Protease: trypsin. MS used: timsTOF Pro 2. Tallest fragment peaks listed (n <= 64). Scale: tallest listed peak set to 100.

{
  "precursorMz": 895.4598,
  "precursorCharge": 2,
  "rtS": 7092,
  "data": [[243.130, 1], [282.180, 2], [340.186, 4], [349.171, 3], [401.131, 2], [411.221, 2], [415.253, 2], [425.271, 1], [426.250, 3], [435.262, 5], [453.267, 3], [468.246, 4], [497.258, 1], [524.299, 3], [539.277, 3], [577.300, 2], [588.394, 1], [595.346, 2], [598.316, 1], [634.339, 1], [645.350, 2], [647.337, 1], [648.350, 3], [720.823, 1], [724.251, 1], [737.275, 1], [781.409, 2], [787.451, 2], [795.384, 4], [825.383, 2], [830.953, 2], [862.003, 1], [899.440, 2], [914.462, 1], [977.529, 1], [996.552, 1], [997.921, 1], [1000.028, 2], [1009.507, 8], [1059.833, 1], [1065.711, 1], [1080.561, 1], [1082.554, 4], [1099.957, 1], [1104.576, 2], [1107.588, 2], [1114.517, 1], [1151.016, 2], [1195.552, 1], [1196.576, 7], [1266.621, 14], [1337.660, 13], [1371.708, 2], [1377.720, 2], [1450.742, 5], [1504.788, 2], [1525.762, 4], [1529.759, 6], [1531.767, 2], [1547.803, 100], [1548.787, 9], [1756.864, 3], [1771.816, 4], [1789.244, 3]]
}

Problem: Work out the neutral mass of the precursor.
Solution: 1788.905 Da, obtained as 2 × (m/z − 1.00728).

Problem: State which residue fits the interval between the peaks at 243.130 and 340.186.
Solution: Here the gap is 97.056, a match for proline (P) with its residue mass of 97.053.

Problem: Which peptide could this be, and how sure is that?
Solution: ELPLAADALTFAEVSKD
Estimated probability: 0.99

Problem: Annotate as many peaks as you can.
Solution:
243.130 → b2+
282.180 → internal PLA
340.186 → b3+
349.171 → y3+
435.262 → b4-H2O+
453.267 → b4+
468.246 → internal PLAAD
524.299 → b5+
595.346 → b6+
781.409 → b8+
795.384 → y7+
830.953 → y16++
977.529 → b10-H2O+
1009.507 → y9+
1080.561 → y10+
1266.621 → y12+
1337.660 → y13+
1450.742 → y14+
1529.759 → y15-H2O+
1547.803 → y15+